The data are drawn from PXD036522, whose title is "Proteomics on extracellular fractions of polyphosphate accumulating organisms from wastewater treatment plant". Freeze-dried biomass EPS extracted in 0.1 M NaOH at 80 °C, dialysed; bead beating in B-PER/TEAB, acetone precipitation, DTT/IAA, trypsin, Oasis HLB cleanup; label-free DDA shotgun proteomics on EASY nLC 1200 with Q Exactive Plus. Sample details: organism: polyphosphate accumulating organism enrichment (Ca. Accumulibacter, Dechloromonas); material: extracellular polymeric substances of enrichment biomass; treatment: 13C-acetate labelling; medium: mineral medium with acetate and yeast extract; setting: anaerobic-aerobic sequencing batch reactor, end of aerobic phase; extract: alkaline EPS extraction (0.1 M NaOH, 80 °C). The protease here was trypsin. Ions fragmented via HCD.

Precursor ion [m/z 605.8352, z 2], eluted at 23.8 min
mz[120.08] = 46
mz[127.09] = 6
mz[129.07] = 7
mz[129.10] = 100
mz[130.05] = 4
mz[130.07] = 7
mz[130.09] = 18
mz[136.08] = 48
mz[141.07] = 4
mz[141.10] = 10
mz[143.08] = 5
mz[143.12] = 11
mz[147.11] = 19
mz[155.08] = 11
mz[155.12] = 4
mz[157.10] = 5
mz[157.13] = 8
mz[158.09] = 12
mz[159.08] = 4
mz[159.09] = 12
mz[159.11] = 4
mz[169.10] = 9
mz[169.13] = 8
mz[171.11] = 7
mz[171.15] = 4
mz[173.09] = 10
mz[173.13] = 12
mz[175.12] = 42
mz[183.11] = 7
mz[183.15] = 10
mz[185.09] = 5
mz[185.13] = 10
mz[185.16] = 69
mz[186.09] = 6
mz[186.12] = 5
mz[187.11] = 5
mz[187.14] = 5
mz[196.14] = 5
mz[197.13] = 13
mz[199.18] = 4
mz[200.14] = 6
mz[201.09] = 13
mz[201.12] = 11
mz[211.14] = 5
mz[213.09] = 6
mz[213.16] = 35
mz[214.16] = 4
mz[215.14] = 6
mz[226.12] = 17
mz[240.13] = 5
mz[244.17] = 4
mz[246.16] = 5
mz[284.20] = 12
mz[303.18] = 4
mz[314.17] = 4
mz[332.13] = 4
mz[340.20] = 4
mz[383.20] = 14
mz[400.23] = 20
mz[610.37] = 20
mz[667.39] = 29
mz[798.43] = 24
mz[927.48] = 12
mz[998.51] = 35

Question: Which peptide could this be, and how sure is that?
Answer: VIAEMGPLPGAR (confident)

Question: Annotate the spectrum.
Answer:
y1-NH3+ 158.09
y1+ 175.12
a2+ 185.16
b2+ 213.16
internal PGA 226.12
y2+ 246.16
b3+ 284.20
y3+ 303.18
internal IAE 314.17
internal AEM 332.13
y4-NH3+ 383.20
y4+ 400.23
y6+ 610.37
y7+ 667.39
y8+ 798.43
y9+ 927.48
y10+ 998.51

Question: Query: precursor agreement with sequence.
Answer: The m/z should be 605.8343 in theory, so the error is +1.5 ppm.

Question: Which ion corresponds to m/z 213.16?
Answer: The peak at m/z 213.16 is the ion b2+, which here means the first 2 residues (VI), charge 1+.

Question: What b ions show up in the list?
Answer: b2 and b3.

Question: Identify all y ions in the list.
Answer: y1, y2, y3, y4, y6, y7, y8, y9 and y10.